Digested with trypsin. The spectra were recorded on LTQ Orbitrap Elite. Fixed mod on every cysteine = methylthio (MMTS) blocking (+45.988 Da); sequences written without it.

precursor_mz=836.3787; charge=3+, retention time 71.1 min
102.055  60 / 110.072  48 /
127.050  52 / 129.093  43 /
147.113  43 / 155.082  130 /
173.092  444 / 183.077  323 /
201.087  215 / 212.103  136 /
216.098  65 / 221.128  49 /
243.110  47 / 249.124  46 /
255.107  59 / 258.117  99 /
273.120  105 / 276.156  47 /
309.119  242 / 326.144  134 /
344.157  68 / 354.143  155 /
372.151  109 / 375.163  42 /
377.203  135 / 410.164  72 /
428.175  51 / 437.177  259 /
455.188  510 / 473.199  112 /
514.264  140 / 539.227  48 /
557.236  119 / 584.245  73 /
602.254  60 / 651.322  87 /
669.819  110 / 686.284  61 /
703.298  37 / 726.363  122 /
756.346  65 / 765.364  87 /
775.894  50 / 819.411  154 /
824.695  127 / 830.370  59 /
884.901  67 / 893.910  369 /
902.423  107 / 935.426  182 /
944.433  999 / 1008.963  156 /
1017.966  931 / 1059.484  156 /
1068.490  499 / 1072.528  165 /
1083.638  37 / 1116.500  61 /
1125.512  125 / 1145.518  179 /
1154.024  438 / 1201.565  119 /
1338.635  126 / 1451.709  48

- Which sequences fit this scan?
  EAGNTFTCSVLHEGLHNHHTEK (prob. 99%)

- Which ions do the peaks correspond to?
  m/z 102.06: a(1)
m/z 110.07: imm(H)
m/z 147.11: y(1)
m/z 173.09: a(2)
m/z 183.08: b(2)-H2O
m/z 201.09: b(2)
m/z 216.10: internal NT
m/z 243.11: internal AGN
m/z 249.12: y(4)-NH3^2
m/z 255.11: internal GNT-H2O
m/z 273.12: internal GNT
m/z 276.16: y(2)
m/z 344.16: a(4)
m/z 354.14: b(4)-H2O
m/z 372.15: b(4)
m/z 377.20: y(3)
m/z 455.19: b(5)-H2O
m/z 473.20: b(5)
m/z 514.26: y(4)
m/z 602.25: b(6)-H2O
m/z 651.32: y(5)
m/z 669.82: y(11)^2
m/z 703.30: b(7)-H2O
m/z 726.36: y(12)^2
m/z 765.36: y(6)
m/z 775.89: y(13)^2
m/z 819.41: y(14)^2
m/z 830.37: prec-H2O^3
m/z 884.90: y(15)-H2O^2
m/z 893.91: y(15)^2
m/z 902.42: y(7)
m/z 935.43: y(16)-H2O^2
m/z 944.43: y(16)^2
m/z 1008.96: y(17)-H2O^2
m/z 1017.97: y(17)^2
m/z 1059.48: y(18)-H2O^2
m/z 1068.49: y(18)^2
m/z 1072.53: y(9)
m/z 1116.50: b(20)^2
m/z 1125.51: y(19)^2
m/z 1145.52: y(20)-NH3^2
m/z 1154.02: y(20)^2
m/z 1201.57: y(10)
m/z 1338.64: y(11)
m/z 1451.71: y(12)

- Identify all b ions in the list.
  b2, b4, b5 and b20.

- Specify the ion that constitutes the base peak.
  The peak at m/z 944.433 belongs to y(16)^2, i.e. the last 16 residues (TCSVLHEGLHNHHTEK), charge 2+.